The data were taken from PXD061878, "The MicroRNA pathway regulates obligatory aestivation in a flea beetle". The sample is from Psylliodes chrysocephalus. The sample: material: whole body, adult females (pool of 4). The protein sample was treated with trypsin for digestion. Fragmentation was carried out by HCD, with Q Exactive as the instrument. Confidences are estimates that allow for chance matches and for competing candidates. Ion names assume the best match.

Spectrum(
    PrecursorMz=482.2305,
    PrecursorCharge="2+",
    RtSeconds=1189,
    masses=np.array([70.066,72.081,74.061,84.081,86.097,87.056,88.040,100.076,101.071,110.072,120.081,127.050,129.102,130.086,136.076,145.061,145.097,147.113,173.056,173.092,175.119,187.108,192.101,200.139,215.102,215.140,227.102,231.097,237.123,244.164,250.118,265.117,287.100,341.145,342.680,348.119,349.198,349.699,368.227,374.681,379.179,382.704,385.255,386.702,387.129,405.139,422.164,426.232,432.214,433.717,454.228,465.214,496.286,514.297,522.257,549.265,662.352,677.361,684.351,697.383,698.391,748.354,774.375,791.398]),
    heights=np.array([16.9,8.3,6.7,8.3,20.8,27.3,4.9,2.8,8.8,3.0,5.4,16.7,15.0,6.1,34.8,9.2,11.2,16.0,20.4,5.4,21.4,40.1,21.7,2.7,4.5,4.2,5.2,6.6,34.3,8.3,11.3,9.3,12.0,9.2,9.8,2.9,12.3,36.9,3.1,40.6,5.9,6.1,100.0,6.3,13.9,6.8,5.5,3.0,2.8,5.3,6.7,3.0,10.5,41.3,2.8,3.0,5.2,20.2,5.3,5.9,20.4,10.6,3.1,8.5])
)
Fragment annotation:
m/z 70.066: immonium P
m/z 86.097: immonium L/I
m/z 87.056: immonium N
m/z 88.040: immonium D
m/z 136.076: immonium Y
m/z 145.061: a2+
m/z 173.056: b2+
m/z 175.119: y1+
m/z 287.100: b3+
m/z 368.227: y3-NH3+
m/z 385.255: y3+
m/z 496.286: y4-H2O+
m/z 514.297: y4+
m/z 677.361: y5+
m/z 774.375: y6-NH3+
m/z 791.398: y6+
Match: GDNYEPLR
P(correct): 99%
Modified residues: none; Elemental formula: C41H62N12O15; Calculated monoisotopic mass: 962.4458 Da; Share of listed intensity explained: 42%; Backbone bonds with an ion: 5 of 7; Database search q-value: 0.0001; Source protein: NADH dehydrogenase [ubiquinone] 1 alpha subcomplex subunit 9, mitochondrial (PSYICH_LOCUS11014, A0A9P0GI26); Location: 86-93; Residues whose order the peaks leave open: G1-D2, P6-L7